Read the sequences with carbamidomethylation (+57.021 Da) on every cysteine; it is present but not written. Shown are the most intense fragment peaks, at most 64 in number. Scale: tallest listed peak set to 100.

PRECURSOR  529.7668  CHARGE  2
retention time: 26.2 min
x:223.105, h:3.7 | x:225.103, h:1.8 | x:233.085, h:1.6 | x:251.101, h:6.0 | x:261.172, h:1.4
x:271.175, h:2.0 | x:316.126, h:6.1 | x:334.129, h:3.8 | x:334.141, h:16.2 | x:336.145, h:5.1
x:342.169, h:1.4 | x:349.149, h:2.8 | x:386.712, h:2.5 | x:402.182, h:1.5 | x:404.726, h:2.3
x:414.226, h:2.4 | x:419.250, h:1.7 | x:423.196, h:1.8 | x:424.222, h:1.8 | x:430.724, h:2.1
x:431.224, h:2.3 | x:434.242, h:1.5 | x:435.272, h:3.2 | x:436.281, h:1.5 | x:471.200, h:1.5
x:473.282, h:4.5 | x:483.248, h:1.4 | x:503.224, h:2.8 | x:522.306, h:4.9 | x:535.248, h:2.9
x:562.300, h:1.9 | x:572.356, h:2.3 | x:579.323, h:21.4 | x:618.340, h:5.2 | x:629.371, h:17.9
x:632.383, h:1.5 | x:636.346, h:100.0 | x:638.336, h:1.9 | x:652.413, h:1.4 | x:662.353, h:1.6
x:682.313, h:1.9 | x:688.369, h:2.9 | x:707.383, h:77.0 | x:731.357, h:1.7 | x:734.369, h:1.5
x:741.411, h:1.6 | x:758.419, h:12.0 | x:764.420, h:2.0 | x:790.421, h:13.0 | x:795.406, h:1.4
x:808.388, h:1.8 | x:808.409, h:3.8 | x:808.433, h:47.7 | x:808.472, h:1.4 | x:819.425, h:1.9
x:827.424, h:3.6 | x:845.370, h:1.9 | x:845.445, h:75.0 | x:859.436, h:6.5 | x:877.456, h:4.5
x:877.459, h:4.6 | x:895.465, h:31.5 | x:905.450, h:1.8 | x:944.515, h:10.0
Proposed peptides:
#1 YSTAGGSFIR (0.99)
Backbone bonds with an ion: 7 of 9
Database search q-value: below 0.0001
Measured neutral mass: 1057.519 Da
Fragment ions:
223.105  a2
251.101  b2
271.175  y2-17
334.141  b3-18
349.149  internal-GGSF
404.726  y8^2
435.272  y3
522.306  y4
562.300  y5-17
579.323  y5
618.340  y6-18
636.346  y6
707.383  y7
790.421  y8-18
808.433  y8
877.456  y9-18
895.465  y9
Probably mixed in: IVSEGVNALR/2 at m/z 529.30, with y4 473.282, y5 572.356, y6 629.371, y7 758.419, y8 845.445, y9 944.515

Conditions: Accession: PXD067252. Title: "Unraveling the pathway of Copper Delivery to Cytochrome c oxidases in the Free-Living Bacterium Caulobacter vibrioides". Species of origin: Caulobacter vibrioides NA1000. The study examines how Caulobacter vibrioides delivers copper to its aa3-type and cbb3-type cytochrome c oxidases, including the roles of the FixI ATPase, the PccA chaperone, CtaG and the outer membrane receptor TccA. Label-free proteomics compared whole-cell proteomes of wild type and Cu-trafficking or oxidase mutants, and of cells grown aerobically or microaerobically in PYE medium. Cleavage enzyme: trypsin. Instrument for these spectra: timsTOF Pro.